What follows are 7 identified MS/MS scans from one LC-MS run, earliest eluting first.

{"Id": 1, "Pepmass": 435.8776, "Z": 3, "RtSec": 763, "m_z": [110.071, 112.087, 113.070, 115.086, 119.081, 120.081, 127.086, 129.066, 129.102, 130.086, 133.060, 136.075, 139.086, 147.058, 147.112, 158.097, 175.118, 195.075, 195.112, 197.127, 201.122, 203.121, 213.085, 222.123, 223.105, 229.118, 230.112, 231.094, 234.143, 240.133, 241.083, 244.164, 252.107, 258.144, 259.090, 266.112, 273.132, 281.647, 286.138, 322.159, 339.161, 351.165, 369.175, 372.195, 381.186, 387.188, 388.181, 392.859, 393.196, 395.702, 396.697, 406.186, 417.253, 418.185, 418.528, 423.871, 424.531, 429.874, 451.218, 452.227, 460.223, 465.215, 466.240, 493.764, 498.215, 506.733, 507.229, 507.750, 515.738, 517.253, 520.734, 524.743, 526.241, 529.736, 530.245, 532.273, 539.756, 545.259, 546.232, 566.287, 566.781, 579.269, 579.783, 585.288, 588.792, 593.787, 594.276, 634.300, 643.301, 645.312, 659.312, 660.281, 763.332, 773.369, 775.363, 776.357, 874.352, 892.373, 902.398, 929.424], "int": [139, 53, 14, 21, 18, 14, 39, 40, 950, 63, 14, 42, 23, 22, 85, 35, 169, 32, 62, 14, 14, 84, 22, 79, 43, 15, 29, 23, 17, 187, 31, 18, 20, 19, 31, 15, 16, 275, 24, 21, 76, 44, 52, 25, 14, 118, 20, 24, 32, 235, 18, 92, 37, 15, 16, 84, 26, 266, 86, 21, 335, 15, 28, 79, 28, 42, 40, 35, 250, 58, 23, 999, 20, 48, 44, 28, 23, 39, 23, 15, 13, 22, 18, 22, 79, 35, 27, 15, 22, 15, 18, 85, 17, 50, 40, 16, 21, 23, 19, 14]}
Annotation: 175.118 [y1]; 406.186 [y3]; 281.647 [y4(2+)]; 339.161 [y5(2+)]; 395.702 [y6(2+)]; 460.223 [y7(2+)]; 524.743 [y8(2+)]; 588.792 [y9(2+)]; 258.144 [b2]; 387.188 [b3]; 545.259 [y4-NH3]; 273.132 [y4-NH3(2+)]; 660.281 [y5-NH3]; 773.369 [y6-NH3]; 451.218 [y7-H2O(2+)]; 515.738 [y8-H2O(2+)]; 579.783 [y9-H2O(2+)]; 240.133 [b2-H2O]; 369.175 [b3-H2O]; 498.215 [b4-H2O]; 429.874 [parent-H2O(3+)]; 201.122 [int LD-CO]; 229.118 [int LD]; 231.094 [int EE-CO]; 241.083 [int EE-H2O]; 259.090 [int EE]; 112.087 [R-NH3 immonium]
Assignment: EKEELDRGC[+71.0371]R [90%]
Protein match: Hsp90 co-chaperone Cdc37 (CDC37, Q16543)

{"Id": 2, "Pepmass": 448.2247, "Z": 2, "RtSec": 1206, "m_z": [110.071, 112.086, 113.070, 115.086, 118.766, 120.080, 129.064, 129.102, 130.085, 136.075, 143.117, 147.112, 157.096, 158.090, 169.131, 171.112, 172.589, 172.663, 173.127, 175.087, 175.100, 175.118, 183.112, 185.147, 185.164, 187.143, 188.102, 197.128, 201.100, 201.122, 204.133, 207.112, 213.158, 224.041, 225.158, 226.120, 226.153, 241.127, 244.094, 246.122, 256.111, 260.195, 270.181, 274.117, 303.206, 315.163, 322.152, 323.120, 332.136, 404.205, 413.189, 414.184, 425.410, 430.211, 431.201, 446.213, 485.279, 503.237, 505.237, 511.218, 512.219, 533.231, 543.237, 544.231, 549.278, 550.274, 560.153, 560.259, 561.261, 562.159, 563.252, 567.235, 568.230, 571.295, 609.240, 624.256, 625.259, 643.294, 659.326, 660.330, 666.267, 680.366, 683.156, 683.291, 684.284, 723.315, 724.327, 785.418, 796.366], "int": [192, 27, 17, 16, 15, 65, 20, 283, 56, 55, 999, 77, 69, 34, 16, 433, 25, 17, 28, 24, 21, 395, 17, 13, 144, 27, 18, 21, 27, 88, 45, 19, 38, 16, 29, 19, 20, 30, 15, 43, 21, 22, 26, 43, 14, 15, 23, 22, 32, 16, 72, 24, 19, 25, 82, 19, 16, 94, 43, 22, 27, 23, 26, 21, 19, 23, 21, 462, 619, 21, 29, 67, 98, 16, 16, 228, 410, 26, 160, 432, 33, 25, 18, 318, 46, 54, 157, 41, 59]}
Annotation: 175.118 [y1]; 512.219 [y3]; 683.291 [y5]; 796.366 [y6]; 213.158 [b2]; 270.181 [b3]; 158.090 [y1-NH3]; 332.136 [y2-NH3]; 609.240 [y4-NH3]; 666.267 [y5-NH3]; 185.164 [a2]; 112.086 [R-NH3 immonium]; 136.075 [Y immonium]
Assignment: VLGNYC[+71.0371]R [90%]
Protein match: Guanine nucleotide-binding protein-like 3-like protein (GNL3L, Q9NVN8)

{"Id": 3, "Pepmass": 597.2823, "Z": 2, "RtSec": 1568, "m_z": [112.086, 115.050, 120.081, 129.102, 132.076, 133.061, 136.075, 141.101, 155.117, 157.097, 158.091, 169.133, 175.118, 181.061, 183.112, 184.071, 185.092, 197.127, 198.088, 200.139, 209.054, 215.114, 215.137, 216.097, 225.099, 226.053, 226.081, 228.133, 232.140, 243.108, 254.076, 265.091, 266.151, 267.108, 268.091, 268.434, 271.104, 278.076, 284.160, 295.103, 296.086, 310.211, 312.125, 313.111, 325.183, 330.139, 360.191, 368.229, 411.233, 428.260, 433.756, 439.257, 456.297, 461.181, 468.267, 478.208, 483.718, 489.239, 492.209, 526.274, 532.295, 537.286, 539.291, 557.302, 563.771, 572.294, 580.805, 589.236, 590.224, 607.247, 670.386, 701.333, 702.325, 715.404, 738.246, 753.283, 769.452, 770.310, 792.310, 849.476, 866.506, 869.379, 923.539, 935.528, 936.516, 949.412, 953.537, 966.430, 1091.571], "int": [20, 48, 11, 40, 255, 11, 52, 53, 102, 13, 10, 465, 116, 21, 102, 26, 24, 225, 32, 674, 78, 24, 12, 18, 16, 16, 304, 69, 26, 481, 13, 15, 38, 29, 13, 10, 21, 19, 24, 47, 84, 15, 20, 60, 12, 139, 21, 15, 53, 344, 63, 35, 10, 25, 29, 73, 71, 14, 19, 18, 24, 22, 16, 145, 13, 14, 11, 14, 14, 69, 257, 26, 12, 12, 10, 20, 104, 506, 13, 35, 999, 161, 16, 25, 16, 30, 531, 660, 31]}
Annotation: 175.118 [y1]; 478.208 [y3]; 607.247 [y4]; 770.310 [y5]; 869.379 [y6]; 966.430 [y7]; 483.718 [y7(2+)]; 228.133 [b2]; 325.183 [b3]; 158.091 [y1-NH3]; 461.181 [y3-NH3]; 589.236 [y4-H2O]; 590.224 [y4-NH3]; 753.283 [y5-NH3]; 949.412 [y7-NH3]; 200.139 [a2]; 310.211 [int IPV]; 360.191 [int PVY]; 112.086 [R-NH3 immonium]; 136.075 [Y immonium]
Assignment: NIPVYEC[+71.0371]ER [90%]
Protein match: Interferon-inducible double-stranded RNA-dependent protein kinase activator A (PRKRA, O75569)

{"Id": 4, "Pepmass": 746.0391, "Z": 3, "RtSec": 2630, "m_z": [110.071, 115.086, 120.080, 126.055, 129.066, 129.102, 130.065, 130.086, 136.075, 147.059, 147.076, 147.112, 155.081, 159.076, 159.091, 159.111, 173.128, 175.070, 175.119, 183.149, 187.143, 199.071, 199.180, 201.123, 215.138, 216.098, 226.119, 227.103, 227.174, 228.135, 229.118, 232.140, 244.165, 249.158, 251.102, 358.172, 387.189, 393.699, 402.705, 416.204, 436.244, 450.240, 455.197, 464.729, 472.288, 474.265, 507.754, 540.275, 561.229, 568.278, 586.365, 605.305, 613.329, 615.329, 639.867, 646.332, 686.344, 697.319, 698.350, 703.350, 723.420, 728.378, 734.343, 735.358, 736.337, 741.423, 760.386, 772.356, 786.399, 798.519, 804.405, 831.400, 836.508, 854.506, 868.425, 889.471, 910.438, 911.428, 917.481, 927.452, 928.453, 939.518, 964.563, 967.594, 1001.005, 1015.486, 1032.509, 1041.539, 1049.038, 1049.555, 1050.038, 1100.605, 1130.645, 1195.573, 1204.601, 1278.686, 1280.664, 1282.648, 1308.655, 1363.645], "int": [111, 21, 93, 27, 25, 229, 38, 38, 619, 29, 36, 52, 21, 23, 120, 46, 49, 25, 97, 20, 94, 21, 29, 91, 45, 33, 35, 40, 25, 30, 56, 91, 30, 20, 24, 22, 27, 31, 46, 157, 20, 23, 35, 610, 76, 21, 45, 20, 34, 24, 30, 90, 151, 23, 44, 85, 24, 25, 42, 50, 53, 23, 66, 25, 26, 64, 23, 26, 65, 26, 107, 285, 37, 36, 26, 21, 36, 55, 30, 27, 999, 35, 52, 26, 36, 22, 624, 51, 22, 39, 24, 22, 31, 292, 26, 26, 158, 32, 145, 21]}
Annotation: 175.119 [y1]; 232.140 [y2]; 474.265 [y4]; 605.305 [y5]; 734.343 [y6]; 831.400 [y7]; 416.204 [y7(2+)]; 928.453 [y8]; 464.729 [y8(2+)]; 1041.539 [y9]; 1204.601 [y10]; 472.288 [b4]; 646.332 [b5]; 703.350 [b6]; 804.405 [b7]; 402.705 [b7(2+)]; 917.481 [b8]; 1032.509 [b9]; 1195.573 [b10]; 1308.655 [b11]; 910.438 [y8-H2O]; 911.428 [y8-NH3]; 228.135 [b4-NH3(2+)]; 786.399 [b7-H2O]; 393.699 [b7-H2O(2+)]; 450.240 [b8-H2O(2+)]; 1015.486 [b9-NH3]; 507.754 [b9-H2O(2+)]; 1280.664 [a11]; 159.076 [int GT]; 187.143 [int TL-CO]; 201.123 [int LD-CO]; 215.138 [int TL]; 227.103 [int PE]; 229.118 [int LD]; 387.189 [int GTLD]; 455.197 [int PPEM]; 568.278 [int PPEMI]; 697.319 [int PPEMIE]; 136.075 [Y immonium]
Assignment: RTTLC[+71.0371]GTLDYLPPEMIEGR [90%]
Protein match: Aurora kinase A (AURKA, O14965)

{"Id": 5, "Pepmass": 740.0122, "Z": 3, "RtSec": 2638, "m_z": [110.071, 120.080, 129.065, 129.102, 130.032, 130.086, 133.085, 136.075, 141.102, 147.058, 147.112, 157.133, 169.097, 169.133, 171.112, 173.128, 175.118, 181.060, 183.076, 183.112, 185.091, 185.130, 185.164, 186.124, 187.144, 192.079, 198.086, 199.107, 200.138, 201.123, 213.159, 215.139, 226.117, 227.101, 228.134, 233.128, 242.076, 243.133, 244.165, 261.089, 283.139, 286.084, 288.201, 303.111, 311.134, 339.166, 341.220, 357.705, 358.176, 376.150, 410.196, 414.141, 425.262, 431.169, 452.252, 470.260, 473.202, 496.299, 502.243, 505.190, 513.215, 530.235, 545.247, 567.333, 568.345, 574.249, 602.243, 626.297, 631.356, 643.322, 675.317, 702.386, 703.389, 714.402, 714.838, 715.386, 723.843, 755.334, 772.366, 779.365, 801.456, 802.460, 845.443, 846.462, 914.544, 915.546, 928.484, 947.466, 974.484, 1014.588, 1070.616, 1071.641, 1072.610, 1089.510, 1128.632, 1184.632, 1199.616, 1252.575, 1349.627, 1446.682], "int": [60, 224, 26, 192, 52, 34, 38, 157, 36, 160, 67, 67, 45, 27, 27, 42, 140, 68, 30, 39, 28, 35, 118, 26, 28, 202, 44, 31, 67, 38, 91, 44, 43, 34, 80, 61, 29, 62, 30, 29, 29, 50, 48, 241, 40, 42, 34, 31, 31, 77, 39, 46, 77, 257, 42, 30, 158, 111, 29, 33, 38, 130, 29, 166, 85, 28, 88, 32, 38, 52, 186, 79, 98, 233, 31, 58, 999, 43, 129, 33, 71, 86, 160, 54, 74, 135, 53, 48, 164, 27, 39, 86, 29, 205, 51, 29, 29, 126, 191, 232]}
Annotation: 175.118 [y1]; 288.201 [y2]; 425.262 [y3]; 496.299 [y4]; 567.333 [y5]; 714.402 [y6]; 357.705 [y6(2+)]; 845.443 [y7]; 974.484 [y8]; 1089.510 [y9]; 1252.575 [y10]; 1349.627 [y11]; 675.317 [y11(2+)]; 1446.682 [y12]; 723.843 [y12(2+)]; 303.111 [b2]; 431.169 [b3]; 530.235 [b4]; 643.322 [b5]; 772.366 [b6]; 714.838 [y12-H2O(2+)]; 779.365 [y13-H2O(2+)]; 286.084 [b2-NH3]; 414.141 [b3-NH3]; 513.215 [b4-NH3]; 626.297 [b5-NH3]; 755.334 [b6-NH3]; 147.058 [a1]; 502.243 [a4]; 185.164 [int VL-CO]; 199.107 [int EP-CO]; 200.138 [int QV-CO]; 213.159 [int VL]; 215.139 [int LE-CO]; 227.101 [int EP]; 228.134 [int QV]; 243.133 [int LE]; 261.089 [int EM]; 341.220 [int QVL]; 358.176 [int PPY]; 376.150 [int PYD]; 470.260 [int QVLE]; 473.202 [int PPYD]; 505.190 [int PYDE]; 602.243 [int PPYDE]; 110.071 [H immonium]; 120.080 [F immonium]; 136.075 [Y immonium]
Assignment: C[+71.0371]QQVLEPPYDEMFAAHLR [90%]
Protein match: PCI domain-containing protein 2 (PCID2, Q5JVF3)

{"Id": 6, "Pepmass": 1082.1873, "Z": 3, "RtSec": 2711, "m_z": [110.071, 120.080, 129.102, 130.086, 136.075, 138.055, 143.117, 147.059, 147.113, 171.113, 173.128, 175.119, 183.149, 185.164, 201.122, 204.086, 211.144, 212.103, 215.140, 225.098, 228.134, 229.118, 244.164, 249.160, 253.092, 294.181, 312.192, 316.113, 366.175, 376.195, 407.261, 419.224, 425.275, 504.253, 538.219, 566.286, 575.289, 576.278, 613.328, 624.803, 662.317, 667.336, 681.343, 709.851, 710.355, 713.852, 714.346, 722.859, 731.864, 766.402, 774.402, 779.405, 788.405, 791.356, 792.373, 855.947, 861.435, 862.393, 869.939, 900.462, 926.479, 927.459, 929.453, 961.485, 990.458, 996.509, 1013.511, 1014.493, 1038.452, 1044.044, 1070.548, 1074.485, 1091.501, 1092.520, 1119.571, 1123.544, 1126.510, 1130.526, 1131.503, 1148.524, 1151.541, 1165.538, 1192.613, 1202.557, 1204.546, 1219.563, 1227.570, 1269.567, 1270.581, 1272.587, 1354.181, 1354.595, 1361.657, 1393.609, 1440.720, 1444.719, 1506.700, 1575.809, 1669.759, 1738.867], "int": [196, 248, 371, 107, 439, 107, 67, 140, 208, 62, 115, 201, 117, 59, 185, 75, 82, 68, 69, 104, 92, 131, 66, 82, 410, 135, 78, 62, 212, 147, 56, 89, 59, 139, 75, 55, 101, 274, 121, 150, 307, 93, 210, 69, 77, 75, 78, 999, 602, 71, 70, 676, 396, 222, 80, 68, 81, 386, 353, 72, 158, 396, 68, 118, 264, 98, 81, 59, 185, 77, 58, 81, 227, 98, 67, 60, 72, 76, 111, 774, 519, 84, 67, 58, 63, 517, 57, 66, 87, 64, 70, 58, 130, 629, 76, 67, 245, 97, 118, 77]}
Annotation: 175.119 [y1]; 376.195 [y3]; 504.253 [y4]; 575.289 [y5]; 662.317 [y6]; 791.356 [y7]; 862.393 [y8]; 990.458 [y9]; 1091.501 [y10]; 1148.524 [y11]; 1219.563 [y12]; 1393.609 [y13]; 1506.700 [y14]; 1669.759 [y15]; 1354.181 [y24(2+)]; 253.092 [b2]; 366.175 [b3]; 212.103 [b4(2+)]; 538.219 [b5]; 1038.452 [b9]; 1151.541 [b10]; 576.278 [b10(2+)]; 624.803 [b11(2+)]; 1361.657 [b12]; 681.343 [b12(2+)]; 731.864 [b13(2+)]; 1575.809 [b14]; 788.405 [b14(2+)]; 1738.867 [b15]; 869.939 [b15(2+)]; 926.479 [b16(2+)]; 1013.511 [b17(2+)]; 1074.485 [y10-NH3]; 1130.526 [y11-H2O]; 1131.503 [y11-NH3]; 1202.557 [y12-NH3]; 1444.719 [b13-H2O]; 722.859 [b13-H2O(2+)]; 779.405 [b14-H2O(2+)]; 861.435 [b15-NH3(2+)]; 225.098 [a2]; 1123.544 [a10]; 143.117 [int LG-CO]; 171.113 [int LG]; 183.149 [int LP-CO]; 211.144 [int LP]; 215.140 [int LT]; 294.181 [int PLT-H2O]; 312.192 [int PLT]; 425.275 [int LPLT]; 110.071 [H immonium]; 136.075 [Y immonium]
Assignment: DHLGDNRTELPLTLYLC[+71.0371]AGTQAESAQSNR [90%]
Protein match: Glutamate-rich WD repeat-containing protein 1 (GRWD1, Q9BQ67)

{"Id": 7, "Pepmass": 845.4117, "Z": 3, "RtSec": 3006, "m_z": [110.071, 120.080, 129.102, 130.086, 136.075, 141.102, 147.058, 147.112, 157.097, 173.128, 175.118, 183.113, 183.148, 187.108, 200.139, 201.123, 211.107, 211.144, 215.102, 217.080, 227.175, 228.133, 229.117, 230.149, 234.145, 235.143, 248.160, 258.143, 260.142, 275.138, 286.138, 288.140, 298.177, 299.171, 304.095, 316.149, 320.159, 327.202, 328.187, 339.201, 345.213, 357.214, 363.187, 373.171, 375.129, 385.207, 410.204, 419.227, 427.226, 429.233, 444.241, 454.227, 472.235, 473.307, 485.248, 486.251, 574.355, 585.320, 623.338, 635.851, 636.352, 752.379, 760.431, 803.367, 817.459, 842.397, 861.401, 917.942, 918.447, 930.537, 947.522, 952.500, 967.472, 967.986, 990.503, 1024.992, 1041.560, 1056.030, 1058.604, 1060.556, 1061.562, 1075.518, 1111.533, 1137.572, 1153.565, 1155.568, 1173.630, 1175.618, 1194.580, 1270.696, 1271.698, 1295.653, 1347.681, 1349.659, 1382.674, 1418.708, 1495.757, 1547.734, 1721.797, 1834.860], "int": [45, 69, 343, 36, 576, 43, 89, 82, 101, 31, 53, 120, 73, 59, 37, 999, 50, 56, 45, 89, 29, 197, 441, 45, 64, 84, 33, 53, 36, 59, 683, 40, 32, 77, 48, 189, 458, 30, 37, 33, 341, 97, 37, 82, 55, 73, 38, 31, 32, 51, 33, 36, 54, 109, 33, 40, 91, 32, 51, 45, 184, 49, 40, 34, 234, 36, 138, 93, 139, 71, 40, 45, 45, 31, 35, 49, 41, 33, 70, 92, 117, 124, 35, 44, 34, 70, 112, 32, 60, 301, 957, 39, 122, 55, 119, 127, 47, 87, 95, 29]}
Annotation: 147.112 [y1]; 248.160 [y2]; 345.213 [y3]; 473.307 [y4]; 574.355 [y5]; 760.431 [y6]; 817.459 [y7]; 930.537 [y8]; 1058.604 [y9]; 1173.630 [y10]; 1347.681 [y11]; 1418.708 [y12]; 1547.734 [y13]; 1721.797 [y14]; 861.401 [y14(2+)]; 1834.860 [y15]; 917.942 [y15(2+)]; 967.472 [y16(2+)]; 1024.992 [y17(2+)]; 1075.518 [y18(2+)]; 1153.565 [y20(2+)]; 229.117 [b2]; 286.138 [b3]; 385.207 [b4]; 486.251 [b5]; 1194.580 [b21(2+)]; 129.102 [y1-H2O]; 130.086 [y1-NH3]; 230.149 [y2-H2O]; 327.202 [y3-H2O]; 328.187 [y3-NH3]; 1041.560 [y9-NH3]; 211.107 [b2-H2O]; 201.123 [a2]; 258.143 [a3]; 357.214 [a4]; 187.108 [int DV-CO]; 215.102 [int DV]; 217.080 [int TD]; 299.171 [int QLG]; 304.095 [int C[+71.0371]E]; 316.149 [int VTD]; 373.171 [int GVTD]; 429.233 [int TDVL]; 485.248 [int QLGW]; 918.447 [y15(2+) iso1]
Assignment: DLGVTDVLC[+71.0371]EAC[+71.0371]DQLGWTKPTK [90%]
Protein match: Probable ATP-dependent RNA helicase DDX47 (DDX47, Q9H0S4)
Probable second peptide in the scan: GVYVPLNETIESVIR (2+), giving 157.097 [b2]; 175.118 [y1]; 320.159 [b3]; 419.227 [b4]; 1060.556 [y9]; 1270.696 [y11]

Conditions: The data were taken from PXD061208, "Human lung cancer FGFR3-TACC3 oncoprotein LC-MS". Species of origin: Homo sapiens. The study looks for interaction partners that may mediate oncogenesis driven by the FGFR3-TACC3 fusion in lung cancer. FLAG immunoprecipitates from A549 cells expressing FGFR3 or one of two FGFR3-TACC3 fusion variants (FTS, FTL) were analysed by label-free quantitative proteomics. Digestion was done with trypsin. Data were collected with HCD fragmentation on Orbitrap Exploris 480.